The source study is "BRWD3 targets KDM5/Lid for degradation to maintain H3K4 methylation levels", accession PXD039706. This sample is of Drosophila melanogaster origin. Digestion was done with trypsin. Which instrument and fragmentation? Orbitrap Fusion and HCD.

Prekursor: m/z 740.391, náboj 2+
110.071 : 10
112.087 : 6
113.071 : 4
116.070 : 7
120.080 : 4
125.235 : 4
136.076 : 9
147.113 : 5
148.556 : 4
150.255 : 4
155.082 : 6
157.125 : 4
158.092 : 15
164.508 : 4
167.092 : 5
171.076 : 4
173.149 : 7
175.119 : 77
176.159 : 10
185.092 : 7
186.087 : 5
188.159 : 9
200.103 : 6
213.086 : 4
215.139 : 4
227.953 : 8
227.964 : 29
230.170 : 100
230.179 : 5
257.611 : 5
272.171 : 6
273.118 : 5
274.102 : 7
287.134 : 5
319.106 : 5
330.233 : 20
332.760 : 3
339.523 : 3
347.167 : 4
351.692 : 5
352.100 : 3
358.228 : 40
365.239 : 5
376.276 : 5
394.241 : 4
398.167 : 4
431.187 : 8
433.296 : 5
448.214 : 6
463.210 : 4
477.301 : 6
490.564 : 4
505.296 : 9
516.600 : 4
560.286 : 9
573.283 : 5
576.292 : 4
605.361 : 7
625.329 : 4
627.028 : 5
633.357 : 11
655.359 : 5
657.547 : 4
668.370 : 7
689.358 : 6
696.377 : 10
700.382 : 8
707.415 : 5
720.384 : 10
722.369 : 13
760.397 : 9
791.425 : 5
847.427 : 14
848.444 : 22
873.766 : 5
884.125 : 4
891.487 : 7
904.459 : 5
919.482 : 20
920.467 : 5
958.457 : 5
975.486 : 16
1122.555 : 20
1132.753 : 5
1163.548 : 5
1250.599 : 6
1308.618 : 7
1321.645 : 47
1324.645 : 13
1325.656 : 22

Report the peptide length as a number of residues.
A total of 12 residues.

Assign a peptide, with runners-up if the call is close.
[TMT6plex]-QFQSAGALTGDR 99%

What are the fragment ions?
112.087 = immonium R-NH3, 120.080 = immonium F, 158.092 = y1-NH3, 175.119 = y1, 200.103 = int(AGA), 230.170 = whole tag, 273.118 = y2-NH3, 274.102 = int(TGD), 287.134 = int(QSA), 330.233 = a1, 347.167 = y3, 358.228 = b1, 431.187 = y4-NH3, 448.214 = y4, 477.301 = a2, 505.296 = b2, 605.361 = a3, 633.357 = b3, 689.358 = y7, 720.384 = b4, 760.397 = y8, 791.425 = b5, 847.427 = y9, 848.444 = b6, 891.487 = a7, 919.482 = b7, 958.457 = y10-NH3, 975.486 = y10, 1122.555 = y11

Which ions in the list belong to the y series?
y1, y3, y4, y7, y8, y9, y10 and y11.

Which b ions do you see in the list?
b1, b2, b3, b4, b5, b6 and b7.

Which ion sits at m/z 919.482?
m/z 919.482 is identified as b7, representing the first 7 residues (QFQSAGA), charge 1+.